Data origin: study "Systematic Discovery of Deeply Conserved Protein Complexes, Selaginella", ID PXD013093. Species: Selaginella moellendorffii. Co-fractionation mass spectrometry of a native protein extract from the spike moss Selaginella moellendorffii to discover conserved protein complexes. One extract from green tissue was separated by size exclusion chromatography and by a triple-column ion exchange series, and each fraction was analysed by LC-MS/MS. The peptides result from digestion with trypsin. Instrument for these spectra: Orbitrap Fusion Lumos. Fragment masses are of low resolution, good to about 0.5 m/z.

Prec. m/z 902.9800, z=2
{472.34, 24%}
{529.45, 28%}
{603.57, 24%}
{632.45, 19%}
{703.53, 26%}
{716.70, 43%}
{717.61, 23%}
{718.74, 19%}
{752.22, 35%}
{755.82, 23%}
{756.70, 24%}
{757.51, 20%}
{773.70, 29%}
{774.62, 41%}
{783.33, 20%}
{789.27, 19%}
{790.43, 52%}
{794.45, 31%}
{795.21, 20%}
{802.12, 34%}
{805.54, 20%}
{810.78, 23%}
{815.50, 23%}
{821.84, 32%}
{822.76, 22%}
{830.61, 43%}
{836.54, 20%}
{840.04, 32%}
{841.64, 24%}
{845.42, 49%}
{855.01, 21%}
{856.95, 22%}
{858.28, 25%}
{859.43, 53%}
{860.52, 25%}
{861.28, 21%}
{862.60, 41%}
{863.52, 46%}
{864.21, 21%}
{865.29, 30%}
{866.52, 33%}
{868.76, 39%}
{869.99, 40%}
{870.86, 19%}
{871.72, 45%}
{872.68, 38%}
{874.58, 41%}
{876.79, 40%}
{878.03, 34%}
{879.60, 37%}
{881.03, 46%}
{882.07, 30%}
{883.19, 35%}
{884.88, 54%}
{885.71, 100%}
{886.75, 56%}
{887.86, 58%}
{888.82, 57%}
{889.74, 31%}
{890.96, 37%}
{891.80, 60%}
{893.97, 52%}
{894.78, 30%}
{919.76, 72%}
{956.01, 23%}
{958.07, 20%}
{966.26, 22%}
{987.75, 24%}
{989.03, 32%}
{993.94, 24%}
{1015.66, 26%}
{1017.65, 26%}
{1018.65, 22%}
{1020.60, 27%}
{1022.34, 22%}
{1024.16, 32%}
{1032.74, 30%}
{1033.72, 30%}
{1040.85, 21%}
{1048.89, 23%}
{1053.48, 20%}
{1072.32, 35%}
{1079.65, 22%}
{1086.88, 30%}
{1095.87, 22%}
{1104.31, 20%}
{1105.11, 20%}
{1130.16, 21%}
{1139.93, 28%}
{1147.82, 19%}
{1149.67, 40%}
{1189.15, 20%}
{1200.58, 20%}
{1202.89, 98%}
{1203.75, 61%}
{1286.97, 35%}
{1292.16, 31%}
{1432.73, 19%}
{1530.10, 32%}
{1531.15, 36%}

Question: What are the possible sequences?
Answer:
#1 LIFTQGLINM(ox)EGPVEK (prob. 99%)

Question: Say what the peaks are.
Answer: 1202.89 is y11; 919.76 is y8; 1203.75 is y11 M+1; 893.97 is precursor-H2O++; 716.70 is y13++; 1531.15 is b14 M+1; 1530.10 is b14; 1032.74 is y9; 773.70 is b7; 529.45 is y5; 1015.66 is y9-NH3; 756.70 is b7-NH3; 472.34 is y4; 603.57 is b5; 805.54 is y7; 1147.82 is b10; 632.45 is a6